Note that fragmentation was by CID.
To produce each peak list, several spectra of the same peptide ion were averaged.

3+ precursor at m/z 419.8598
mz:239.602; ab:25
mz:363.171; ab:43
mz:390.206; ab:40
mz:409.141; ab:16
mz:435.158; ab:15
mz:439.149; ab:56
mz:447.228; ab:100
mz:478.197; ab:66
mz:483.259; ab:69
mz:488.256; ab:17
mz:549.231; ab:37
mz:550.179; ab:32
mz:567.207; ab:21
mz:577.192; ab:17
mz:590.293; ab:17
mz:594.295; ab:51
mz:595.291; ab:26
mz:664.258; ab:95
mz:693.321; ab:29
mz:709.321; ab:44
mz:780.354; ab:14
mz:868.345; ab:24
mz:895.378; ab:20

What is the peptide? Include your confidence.
1. PQHDADFGWGK 0.99

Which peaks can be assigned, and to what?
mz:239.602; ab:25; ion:b4++
mz:363.171; ab:43; ion:b3
mz:390.206; ab:40; ion:y3
mz:409.141; ab:16; ion:?
mz:435.158; ab:15; ion:?
mz:439.149; ab:56; ion:int(HDAD)
mz:447.228; ab:100; ion:y4
mz:478.197; ab:66; ion:b4
mz:483.259; ab:69; ion:?
mz:488.256; ab:17; ion:?
mz:549.231; ab:37; ion:b5
mz:550.179; ab:32; ion:?
mz:567.207; ab:21; ion:?
mz:577.192; ab:17; ion:?
mz:590.293; ab:17; ion:?
mz:594.295; ab:51; ion:y5
mz:595.291; ab:26; ion:y5 isotope
mz:664.258; ab:95; ion:b6
mz:693.321; ab:29; ion:?
mz:709.321; ab:44; ion:y6
mz:780.354; ab:14; ion:y7
mz:868.345; ab:24; ion:b8
mz:895.378; ab:20; ion:y8

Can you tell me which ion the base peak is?
mz=447.228; ion=y4; description=the last 4 residues (GWGK), charge 1+

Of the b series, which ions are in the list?
b3, b4, b5, b6 and b8.